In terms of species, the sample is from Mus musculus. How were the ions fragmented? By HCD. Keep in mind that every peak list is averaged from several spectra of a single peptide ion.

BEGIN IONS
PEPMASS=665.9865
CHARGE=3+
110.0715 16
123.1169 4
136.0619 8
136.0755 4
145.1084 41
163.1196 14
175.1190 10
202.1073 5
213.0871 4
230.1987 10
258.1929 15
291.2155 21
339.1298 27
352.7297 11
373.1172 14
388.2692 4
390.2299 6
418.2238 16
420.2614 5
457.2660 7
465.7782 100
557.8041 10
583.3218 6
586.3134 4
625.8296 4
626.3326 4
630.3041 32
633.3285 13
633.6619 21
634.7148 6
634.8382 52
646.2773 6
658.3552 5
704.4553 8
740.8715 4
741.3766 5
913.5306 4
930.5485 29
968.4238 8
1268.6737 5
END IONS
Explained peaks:
  145.11 cleaved tag
  213.09 internal PD
  230.20 a(1)+
  258.19 b(1)+
  291.22 y(1)+
  352.73 y(5)++
  373.12 internal C[+57.0215]PD
  390.23 a(2)+
  418.22 b(2)+
  457.27 y(7)-NH3++
  465.78 y(7)++
  557.80 y(9)-H3PO4++
  586.31 y(10)-H3PO4++
  630.30 b(4)+
  633.33 parent-H3PO4+++
  633.66 parent-H3PO4+++ isotope
  634.84 y(11)-H3PO4++
  704.46 y(5)+
  913.53 y(7)-NH3+
  930.55 y(7)+
  968.42 b(8)-H3PO4+
  1268.67 y(11)-H3PO4+
Peptide candidates:
1) [+144.1021]-IC[+57.0215]PDPGS[+79.9663]DPEGSLRK[+144.1021] [99%]
Calculated monoisotopic mass: 1994.9376 Da
Bonds covered: 6 of 14
Protein: General transcription factor 3C polypeptide 1 (Gtf3c1, Q8K284)
Taxon: Mus musculus
Order not shown by the fragments: P3-D4, P5-D8, P9-E10, G11-R14